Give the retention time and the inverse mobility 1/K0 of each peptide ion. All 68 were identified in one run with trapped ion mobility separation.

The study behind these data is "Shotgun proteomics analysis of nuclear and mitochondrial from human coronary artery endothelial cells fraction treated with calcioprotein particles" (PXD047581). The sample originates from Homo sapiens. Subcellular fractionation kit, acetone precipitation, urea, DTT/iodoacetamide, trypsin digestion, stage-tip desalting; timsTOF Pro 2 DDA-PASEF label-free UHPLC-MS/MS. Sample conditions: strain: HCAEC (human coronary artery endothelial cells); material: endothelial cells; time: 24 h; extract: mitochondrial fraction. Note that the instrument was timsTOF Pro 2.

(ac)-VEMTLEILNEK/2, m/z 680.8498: 51.1 min, 1/K0 0.995
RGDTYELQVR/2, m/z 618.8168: 12.8 min, 1/K0 0.930
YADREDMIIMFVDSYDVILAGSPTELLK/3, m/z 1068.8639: 54.1 min, 1/K0 1.090
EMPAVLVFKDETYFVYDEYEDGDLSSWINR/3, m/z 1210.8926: 52.2 min, 1/K0 1.122
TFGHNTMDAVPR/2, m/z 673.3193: 14.3 min, 1/K0 0.966
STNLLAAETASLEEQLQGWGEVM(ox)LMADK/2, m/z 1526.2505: 53.1 min, 1/K0 1.465
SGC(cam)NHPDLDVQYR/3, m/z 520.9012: 14.5 min, 1/K0 0.800
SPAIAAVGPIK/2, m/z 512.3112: 23.0 min, 1/K0 0.839
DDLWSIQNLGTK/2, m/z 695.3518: 38.9 min, 1/K0 0.982
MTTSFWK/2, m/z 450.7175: 22.4 min, 1/K0 0.778
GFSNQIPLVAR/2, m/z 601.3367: 30.4 min, 1/K0 0.903
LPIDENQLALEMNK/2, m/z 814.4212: 35.9 min, 1/K0 1.040
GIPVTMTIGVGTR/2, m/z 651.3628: 34.4 min, 1/K0 0.950
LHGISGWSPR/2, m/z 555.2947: 16.8 min, 1/K0 0.876
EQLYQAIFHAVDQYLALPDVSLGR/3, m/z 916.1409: 53.8 min, 1/K0 0.994
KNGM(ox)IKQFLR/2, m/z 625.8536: 51.9 min, 1/K0 0.933
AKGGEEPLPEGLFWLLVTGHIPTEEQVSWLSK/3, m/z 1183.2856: 53.1 min, 1/K0 1.138
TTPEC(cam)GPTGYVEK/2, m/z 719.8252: 13.8 min, 1/K0 0.957
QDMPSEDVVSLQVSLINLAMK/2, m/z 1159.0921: 52.3 min, 1/K0 1.291
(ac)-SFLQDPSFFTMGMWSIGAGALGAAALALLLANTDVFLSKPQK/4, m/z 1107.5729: 54.8 min, 1/K0 1.297
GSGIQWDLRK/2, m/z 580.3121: 17.9 min, 1/K0 0.883
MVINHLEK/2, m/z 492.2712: 10.8 min, 1/K0 0.855
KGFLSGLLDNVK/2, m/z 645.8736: 37.7 min, 1/K0 0.979
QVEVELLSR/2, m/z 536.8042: 25.6 min, 1/K0 0.858
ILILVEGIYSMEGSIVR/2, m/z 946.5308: 52.2 min, 1/K0 1.247
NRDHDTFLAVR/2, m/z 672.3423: 12.7 min, 1/K0 0.950
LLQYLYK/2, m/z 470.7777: 25.6 min, 1/K0 0.802
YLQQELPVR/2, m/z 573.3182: 21.8 min, 1/K0 0.880
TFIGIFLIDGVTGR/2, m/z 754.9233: 51.9 min, 1/K0 1.032
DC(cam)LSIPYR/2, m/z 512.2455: 24.9 min, 1/K0 0.835
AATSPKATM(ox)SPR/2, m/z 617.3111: 12.8 min, 1/K0 0.900
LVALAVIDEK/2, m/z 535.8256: 32.5 min, 1/K0 0.877
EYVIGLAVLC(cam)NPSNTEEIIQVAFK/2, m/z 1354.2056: 52.7 min, 1/K0 1.450
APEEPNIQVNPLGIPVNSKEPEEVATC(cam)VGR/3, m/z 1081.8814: 41.3 min, 1/K0 1.087
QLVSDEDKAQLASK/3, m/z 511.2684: 12.5 min, 1/K0 0.811
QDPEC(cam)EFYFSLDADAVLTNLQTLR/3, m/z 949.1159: 52.9 min, 1/K0 1.168
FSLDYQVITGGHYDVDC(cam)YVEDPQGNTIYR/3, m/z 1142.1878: 45.3 min, 1/K0 1.079
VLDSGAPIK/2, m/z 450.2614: 13.9 min, 1/K0 0.780
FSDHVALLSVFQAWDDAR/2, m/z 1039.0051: 50.1 min, 1/K0 1.177
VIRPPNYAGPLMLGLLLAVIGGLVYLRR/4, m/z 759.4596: 54.6 min, 1/K0 1.102
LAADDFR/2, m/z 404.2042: 14.5 min, 1/K0 0.773
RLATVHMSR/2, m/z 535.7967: 7.7 min, 1/K0 0.873
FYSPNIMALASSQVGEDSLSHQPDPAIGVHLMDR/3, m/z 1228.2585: 47.3 min, 1/K0 1.226
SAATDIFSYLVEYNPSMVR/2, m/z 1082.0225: 52.0 min, 1/K0 1.222
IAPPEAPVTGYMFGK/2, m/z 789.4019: 38.1 min, 1/K0 1.010
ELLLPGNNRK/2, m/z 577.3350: 14.2 min, 1/K0 0.902
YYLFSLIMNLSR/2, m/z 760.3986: 52.9 min, 1/K0 1.037
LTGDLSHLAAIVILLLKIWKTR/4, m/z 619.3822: 54.4 min, 1/K0 0.898
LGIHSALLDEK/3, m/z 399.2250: 22.0 min, 1/K0 0.731
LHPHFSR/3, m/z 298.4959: 7.3 min, 1/K0 0.688
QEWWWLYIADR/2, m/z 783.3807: 51.0 min, 1/K0 1.038
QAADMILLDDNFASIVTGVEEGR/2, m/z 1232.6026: 52.3 min, 1/K0 1.311
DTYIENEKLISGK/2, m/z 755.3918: 20.8 min, 1/K0 1.027
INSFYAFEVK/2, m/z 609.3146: 33.6 min, 1/K0 0.910
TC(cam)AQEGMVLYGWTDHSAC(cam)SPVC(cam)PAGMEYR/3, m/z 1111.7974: 40.5 min, 1/K0 1.085
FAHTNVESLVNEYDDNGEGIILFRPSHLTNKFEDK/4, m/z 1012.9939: 42.6 min, 1/K0 0.998
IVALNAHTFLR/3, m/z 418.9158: 28.5 min, 1/K0 0.776
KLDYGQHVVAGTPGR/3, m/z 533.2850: 12.5 min, 1/K0 0.861
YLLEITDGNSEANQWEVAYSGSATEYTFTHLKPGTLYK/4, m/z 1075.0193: 47.6 min, 1/K0 1.174
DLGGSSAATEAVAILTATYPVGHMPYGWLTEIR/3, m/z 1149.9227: 53.4 min, 1/K0 1.178
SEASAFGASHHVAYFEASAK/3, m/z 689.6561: 19.6 min, 1/K0 0.910
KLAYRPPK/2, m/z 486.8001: 7.4 min, 1/K0 0.830
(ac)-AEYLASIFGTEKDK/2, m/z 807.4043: 50.4 min, 1/K0 1.131
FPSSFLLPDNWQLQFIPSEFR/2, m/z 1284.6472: 53.5 min, 1/K0 1.314
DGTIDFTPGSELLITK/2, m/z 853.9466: 44.6 min, 1/K0 1.101
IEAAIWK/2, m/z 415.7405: 21.7 min, 1/K0 0.747
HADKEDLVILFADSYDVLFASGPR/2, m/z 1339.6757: 52.0 min, 1/K0 1.414
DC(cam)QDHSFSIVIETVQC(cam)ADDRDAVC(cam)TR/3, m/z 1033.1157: 39.2 min, 1/K0 1.162